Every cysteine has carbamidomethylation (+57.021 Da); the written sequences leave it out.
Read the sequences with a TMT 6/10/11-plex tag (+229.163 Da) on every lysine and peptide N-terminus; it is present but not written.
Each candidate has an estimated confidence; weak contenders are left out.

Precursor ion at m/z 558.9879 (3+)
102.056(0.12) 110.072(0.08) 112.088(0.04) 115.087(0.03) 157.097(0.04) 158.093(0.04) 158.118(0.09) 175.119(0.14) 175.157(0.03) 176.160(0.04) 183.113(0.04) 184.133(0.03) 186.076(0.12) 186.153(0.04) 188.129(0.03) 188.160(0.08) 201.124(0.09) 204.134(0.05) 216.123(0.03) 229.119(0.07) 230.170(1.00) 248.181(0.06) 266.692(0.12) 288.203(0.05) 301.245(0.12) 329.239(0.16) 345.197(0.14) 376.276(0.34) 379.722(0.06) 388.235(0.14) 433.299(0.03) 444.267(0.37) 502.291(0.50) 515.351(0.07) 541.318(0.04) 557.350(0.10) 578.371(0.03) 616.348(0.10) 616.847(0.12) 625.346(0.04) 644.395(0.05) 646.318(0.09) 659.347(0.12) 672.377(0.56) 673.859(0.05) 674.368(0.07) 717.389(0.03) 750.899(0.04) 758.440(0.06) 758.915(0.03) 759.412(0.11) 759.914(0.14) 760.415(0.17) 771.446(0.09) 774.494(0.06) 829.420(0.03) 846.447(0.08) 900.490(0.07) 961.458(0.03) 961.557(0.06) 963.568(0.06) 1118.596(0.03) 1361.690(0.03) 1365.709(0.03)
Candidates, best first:
1. VDIDVENERK: almost certain
Modifications: only the fixed ones | Formula: C66[13C]8H125N17[15N]2O24 | Intensity explained: 64% | Source protein: Interferon-gamma-inducible GTPase Ifgga4 protein (F830016B08Rik, G3UWE2) | Protein positions: 185-194 | Species: Mus musculus | Precursor neutral mass: 1673.942 Da | Order taken from the database: N7-E8
Ion assignments:
  102.056 immonium E
  112.088 immonium R-NH3
  201.124 DI-CO internal
  229.119 DI internal
  230.170 cleaved tag
  266.692 y2++
  301.245 a1
  329.239 b1
  376.276 y1
  379.722 y4-NH3++
  388.235 y4++
  444.267 b2
  502.291 y6++
  515.351 y2-NH3
  557.350 b3
  616.348 y8++
  616.847 y8++ M+1
  644.395 y3-NH3
  672.377 b4
  673.859 y9++
  758.440 y4-NH3
  771.446 b5
  900.490 b6
  1118.596 y7

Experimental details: This sample is of Mus musculus origin. The sample: strain: C57BL/6 background; material: tibialis anterior muscle; health: mixed: healthy and Duchenne muscular dystrophy models; multiplexed genotypes: wild type, mdx, mdx52 (3 mice each); fraction: IEF fraction 39. Proteolysis was carried out with trypsin. MS instrument: Q Exactive | fragmentation: HCD.